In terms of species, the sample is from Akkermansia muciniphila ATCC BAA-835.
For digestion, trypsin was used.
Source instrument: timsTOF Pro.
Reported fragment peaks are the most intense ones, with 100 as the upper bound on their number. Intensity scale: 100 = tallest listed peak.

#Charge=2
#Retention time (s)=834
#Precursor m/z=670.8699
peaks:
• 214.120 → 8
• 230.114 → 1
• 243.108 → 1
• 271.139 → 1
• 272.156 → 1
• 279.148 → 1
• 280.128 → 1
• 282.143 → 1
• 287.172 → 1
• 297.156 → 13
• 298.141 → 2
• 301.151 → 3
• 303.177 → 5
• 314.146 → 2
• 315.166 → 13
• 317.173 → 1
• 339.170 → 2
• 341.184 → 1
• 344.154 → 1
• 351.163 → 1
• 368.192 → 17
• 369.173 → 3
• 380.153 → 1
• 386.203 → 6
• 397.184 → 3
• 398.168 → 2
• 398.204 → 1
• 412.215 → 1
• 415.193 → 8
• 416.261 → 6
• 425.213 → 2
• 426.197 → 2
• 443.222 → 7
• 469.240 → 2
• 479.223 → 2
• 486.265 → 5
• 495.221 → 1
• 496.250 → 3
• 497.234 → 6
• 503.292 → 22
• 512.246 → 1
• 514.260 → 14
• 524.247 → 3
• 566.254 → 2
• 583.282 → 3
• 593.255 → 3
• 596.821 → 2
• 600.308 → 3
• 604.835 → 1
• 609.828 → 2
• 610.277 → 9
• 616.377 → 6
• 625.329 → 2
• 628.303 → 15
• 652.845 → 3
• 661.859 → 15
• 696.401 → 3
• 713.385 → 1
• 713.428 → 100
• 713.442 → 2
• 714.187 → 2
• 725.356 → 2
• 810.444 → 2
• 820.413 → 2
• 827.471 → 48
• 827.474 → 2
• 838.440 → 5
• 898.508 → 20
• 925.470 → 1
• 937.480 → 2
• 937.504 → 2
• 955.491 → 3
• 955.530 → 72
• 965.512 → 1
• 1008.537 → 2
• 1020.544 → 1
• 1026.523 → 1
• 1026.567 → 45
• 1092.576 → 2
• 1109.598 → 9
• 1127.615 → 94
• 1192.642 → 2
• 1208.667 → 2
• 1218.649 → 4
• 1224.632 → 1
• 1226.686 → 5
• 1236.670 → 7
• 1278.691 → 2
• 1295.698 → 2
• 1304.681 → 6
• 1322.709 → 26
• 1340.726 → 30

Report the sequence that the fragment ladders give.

Precursor m/z = 670.8699, charge = 2+, neutral mass = 1339.725 Da.

y ions, from the C-terminus, starting at water plus a proton (19.018):
y2 303.177: +284.159 = perhaps Q + R (order unknown)
y3 416.261: +113.084 = L/I
y4 503.292: +87.031 = S
y5 616.377: +113.085 = L/I
y6 713.428: +97.051 = P
y7 827.474: +114.046 = N
y8 898.508: +71.034 = A
y9 955.530: +57.022 = G
y10 1026.567: +71.037 = A
y11 1127.615: +101.048 = T
y12 1226.686: +99.071 = V
Step from the last y ion to MH+: 114.05 = N

Beginning at a proton (1.007), read the b ions from the N-terminus:
b2 214.120: +213.113 = perhaps G + R, or N + V (order unknown)
b3 315.166: +101.046 = T
b4 386.203: +71.037 = A
b5 443.222: +57.019 = G
b6 514.260: +71.038 = A
b7 628.303: +114.043 = N
b8 725.356: +97.053 = P
b9 838.440: +113.084 = L/I
b10 925.470: +87.030 = S
From the final b ion to the full peptide (MH+, water subtracted): 397.25 = an unresolved gap

These singly charged ions give only part of the sequence: NVTAGANPLSL[gap 284.159]. Read L as L or I.

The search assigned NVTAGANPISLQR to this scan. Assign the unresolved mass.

Gap 284.159 -> QR (284.160)
The whole peptide comes to 1339.721 Da, against 1339.725 measured.

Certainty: 0.90
Assigned peaks: y6 = 713.428, y11 = 1127.615, y9 = 955.530, y10 = 1026.567, parent = 1340.726, y4 = 503.292, y8 = 898.508, b4-H2O = 368.192, b7 = 628.303, parent-H2O^2+ = 661.859, b6 = 514.260, b3 = 315.166, b3-H2O = 297.156, y11-H2O = 1109.598, b2 = 214.120, b5 = 443.222, b4 = 386.203, y5 = 616.377, b6-NH3 = 497.234, y3 = 416.261, y4-NH3 = 486.265, y12 = 1226.686, b9 = 838.440, y2 = 303.177, a7 = 600.308, b6-H2O = 496.250, b4-NH3 = 369.173, internal TAGA = 301.151, y6-NH3 = 696.401, b5-NH3 = 426.197, y7-NH3 = 810.444, internal AGAN = 314.146, b3-NH3 = 298.141, y7 = 827.474, b8 = 725.356, b5-H2O = 425.213, y12-H2O = 1208.667, internal NPIS = 412.215, internal TAG = 230.114, b10 = 925.470, a3 = 287.172, internal GAN = 243.108, y12-H2O^2+ = 604.835, b11-H2O = 1020.544